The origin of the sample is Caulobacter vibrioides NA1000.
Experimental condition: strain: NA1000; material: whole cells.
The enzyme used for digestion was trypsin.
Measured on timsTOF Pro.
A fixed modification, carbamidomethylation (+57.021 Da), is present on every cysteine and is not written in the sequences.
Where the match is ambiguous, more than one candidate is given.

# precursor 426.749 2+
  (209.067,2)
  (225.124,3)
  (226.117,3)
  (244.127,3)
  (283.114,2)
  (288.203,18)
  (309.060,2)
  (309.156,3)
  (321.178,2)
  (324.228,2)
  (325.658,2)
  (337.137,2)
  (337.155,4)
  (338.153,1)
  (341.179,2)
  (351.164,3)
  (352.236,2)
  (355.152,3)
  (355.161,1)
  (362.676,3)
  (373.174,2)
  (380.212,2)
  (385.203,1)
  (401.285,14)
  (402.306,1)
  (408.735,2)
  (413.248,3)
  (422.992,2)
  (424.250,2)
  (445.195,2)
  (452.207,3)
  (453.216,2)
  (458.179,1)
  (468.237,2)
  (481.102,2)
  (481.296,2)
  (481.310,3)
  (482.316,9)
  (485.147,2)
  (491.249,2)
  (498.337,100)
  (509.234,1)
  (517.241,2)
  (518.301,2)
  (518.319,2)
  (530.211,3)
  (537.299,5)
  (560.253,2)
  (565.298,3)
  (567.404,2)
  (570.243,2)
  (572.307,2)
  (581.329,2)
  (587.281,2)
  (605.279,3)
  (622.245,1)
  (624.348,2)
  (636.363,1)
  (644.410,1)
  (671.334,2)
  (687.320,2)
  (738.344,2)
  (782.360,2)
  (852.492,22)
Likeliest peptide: (+42.01)-SQPPILR
How sure: low, 55%
Ions assigned: 226.117 [internal QP] | 288.203 [y(2)] | 324.228 [internal PIL] | 337.155 [b(3)-H2O] | 355.161 [b(3)] | 401.285 [y(3)] | 452.207 [b(4)] | 481.310 [y(4)-NH3] | 498.337 [y(4)] | 537.299 [a(5)] | 565.298 [b(5)] | 852.492 [precursor]